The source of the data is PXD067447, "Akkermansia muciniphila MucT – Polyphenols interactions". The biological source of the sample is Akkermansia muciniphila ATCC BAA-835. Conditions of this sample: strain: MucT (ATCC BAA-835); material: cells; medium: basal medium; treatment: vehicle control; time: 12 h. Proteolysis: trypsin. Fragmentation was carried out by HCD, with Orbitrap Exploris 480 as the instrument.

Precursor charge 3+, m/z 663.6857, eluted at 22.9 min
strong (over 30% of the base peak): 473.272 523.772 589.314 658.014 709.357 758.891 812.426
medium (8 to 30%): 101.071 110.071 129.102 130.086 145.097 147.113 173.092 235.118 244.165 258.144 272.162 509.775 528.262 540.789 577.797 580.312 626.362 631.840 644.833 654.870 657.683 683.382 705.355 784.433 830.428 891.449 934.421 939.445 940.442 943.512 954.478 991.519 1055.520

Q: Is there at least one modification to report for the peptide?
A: No, there is none to report.

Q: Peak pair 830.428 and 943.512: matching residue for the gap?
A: Here the gap is 113.084, a match for leucine or isoleucine (L/I) with its residue mass of 113.084.

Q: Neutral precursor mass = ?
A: M = (m/z − 1.00728) × 3 = 1988.035 Da.

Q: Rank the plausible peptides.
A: RDALGLGEPHIEEVPTQK
Confidence: 99%

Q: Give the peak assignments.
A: y1 = 147.113, y4 = 473.272, y7 = 830.428, y8 = 943.512, y9(2+) = 540.789, y10(2+) = 589.314, b6 = 626.362, b7 = 683.382, b8 = 812.426, b10(2+) = 523.772, b11(2+) = 580.312, b12(2+) = 644.833, b13(2+) = 709.357, b14(2+) = 758.891, y1-H2O = 129.102, y1-NH3 = 130.086, y2-NH3 = 258.144, a8 = 784.433, p-H2O(3+) = 657.683, p-NH3(3+) = 658.014, internal PH = 235.118, internal PHIEEV = 705.355, Q immonium = 101.071, H immonium = 110.071

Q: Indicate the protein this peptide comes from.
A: Methylmalonyl-CoA epimerase (Amuc_0200, B2UM95), residues 23 to 40.